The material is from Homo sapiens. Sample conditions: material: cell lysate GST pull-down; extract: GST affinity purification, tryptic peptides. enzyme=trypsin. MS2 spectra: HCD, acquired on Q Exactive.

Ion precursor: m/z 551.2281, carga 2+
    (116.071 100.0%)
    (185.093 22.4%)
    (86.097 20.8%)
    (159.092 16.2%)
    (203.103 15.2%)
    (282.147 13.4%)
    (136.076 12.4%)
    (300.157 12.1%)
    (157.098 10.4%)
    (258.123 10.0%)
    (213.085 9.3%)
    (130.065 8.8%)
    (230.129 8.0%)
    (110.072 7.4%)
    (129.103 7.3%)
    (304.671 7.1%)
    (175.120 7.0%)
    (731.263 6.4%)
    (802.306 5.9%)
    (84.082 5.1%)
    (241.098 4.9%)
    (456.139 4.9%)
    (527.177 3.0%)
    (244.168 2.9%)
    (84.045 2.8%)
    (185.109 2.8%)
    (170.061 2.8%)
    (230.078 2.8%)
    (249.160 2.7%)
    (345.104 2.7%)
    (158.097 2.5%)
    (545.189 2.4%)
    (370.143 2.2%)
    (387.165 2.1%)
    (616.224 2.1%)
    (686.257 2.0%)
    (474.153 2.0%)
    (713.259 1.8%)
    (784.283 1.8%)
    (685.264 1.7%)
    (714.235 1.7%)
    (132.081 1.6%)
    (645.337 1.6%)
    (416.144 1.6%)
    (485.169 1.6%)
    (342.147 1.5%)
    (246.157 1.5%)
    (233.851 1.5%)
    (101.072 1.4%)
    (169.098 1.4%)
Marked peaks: [(84.045, "immonium E-H2O"), (116.071, "y_1"), (159.092, "immonium W"), (169.098, "internal-AP"), (185.093, "y_2-H2O"), (203.103, "y_2"), (230.078, "internal-DGG"), (230.129, "a_2"), (258.123, "b_2"), (282.147, "y_3-H2O"), (300.157, "y_3"), (345.104, "internal-DGGD"), (387.165, "b_3"), (713.259, "b_7-H2O"), (731.263, "b_7"), (784.283, "b_8-H2O"), (802.306, "b_8")]
Proposed peptides:
* WAEDGGDAPSP 99%
Formula: C47H64N12O19 | Calculated mass: 1100.4411 Da | Precursor mass error: +0.5 ppm | Explained intensity: 60% | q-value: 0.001 | Organism: Homo sapiens | Observed mass: 1100.442 Da | Cleavage: one end was not made by the enzyme